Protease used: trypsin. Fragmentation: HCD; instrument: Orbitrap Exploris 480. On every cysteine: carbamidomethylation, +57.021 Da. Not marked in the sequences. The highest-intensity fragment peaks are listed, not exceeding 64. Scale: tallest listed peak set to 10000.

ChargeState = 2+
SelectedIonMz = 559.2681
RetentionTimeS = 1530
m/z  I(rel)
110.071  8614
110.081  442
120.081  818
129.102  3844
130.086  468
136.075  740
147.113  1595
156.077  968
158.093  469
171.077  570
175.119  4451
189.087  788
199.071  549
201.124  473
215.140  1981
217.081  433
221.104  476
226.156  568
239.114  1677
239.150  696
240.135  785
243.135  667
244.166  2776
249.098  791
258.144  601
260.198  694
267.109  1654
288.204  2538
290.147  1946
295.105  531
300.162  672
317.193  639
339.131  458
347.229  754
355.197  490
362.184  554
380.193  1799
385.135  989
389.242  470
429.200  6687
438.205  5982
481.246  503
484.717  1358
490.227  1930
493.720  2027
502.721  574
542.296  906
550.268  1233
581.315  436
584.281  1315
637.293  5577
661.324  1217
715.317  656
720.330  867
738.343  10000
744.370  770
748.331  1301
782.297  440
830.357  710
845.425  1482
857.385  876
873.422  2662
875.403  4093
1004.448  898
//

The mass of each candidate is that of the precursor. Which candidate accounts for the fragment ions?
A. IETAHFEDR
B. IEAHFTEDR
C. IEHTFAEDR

C, peptide IEHTFAEDR. Tally of matched b and y ions: 7 for A, 7 for B and 12 for C.

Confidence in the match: 99%
Labelled peaks: immonium H = 110.07; immonium F = 120.08; y1-NH3 = 158.09; y1 = 175.12; a2 = 215.14; internal HT-H2O = 221.10; internal HT = 239.11; b2 = 243.14; internal EH-H2O = 249.10; internal EH = 267.11; y2 = 290.15; b3-H2O = 362.18; b3 = 380.19; y7-H2O++ = 429.20; y7++ = 438.21; b4 = 481.25; y4 = 490.23; y8-H2O++ = 493.72; y8++ = 502.72; p-H2O++ = 550.27; y5 = 637.29; y6-H2O = 720.33; y6 = 738.34; y7-H2O = 857.39; y7 = 875.40; y8 = 1004.45